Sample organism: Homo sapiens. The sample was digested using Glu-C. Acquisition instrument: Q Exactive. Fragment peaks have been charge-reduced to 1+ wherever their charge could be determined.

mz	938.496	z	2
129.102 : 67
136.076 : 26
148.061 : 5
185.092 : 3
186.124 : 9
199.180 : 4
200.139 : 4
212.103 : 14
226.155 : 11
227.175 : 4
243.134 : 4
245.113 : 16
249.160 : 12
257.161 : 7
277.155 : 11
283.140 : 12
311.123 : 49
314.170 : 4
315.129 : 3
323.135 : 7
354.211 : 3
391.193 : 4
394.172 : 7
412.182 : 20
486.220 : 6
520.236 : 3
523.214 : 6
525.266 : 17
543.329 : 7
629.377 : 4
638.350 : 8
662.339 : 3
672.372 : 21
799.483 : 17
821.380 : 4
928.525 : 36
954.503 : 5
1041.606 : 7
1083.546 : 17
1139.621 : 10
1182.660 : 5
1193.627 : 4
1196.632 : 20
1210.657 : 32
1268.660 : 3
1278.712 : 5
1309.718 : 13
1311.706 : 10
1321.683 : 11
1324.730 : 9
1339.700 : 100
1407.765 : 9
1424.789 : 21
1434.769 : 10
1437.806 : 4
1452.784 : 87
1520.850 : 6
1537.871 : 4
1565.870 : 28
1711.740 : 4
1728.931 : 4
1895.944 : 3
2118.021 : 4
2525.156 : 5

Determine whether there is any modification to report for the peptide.
Negative.

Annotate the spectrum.
y1 = 148.061; y2 = 311.123; b3 = 257.161; b4 = 354.211; b6 = 629.377; b8 = 799.483; b9 = 928.525; b11 = 1139.621; b12 = 1210.657; b13 = 1339.700; b14 = 1452.784; b15 = 1565.870; b16 = 1728.931; b12-NH3 = 1193.627; b13-H2O = 1321.683; b14-H2O = 1434.769; a12 = 1182.660; a13 = 1311.706; a14 = 1424.789; a15 = 1537.871; internal-GK = 186.124; internal-LI-CO = 199.180; internal-PN = 212.103; internal-KP = 226.155; internal-LI = 227.175; internal-IE = 243.134; internal-IY-CO = 249.160; internal-IY = 277.155; internal-PNA = 283.140; internal-AEL = 314.170; internal-NAE = 315.129; internal-EPNA = 412.182; internal-PNAEL = 525.266; internal-PKFGI = 543.329; internal-PNAELI = 638.350; internal-PKFGIE = 672.372; immonium Y = 136.076

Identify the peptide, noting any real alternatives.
{"AGKPKFGIEPNAELIYE": "99%"}

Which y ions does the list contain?
y1 and y2.

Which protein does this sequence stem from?
Peptidyl-prolyl cis-trans isomerase FKBP5 (FKBP5, Q13451), residues 228 to 244.

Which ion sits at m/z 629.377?
Peak m/z 629.377 -> b6: the first 6 residues (AGKPKF), charge 1+.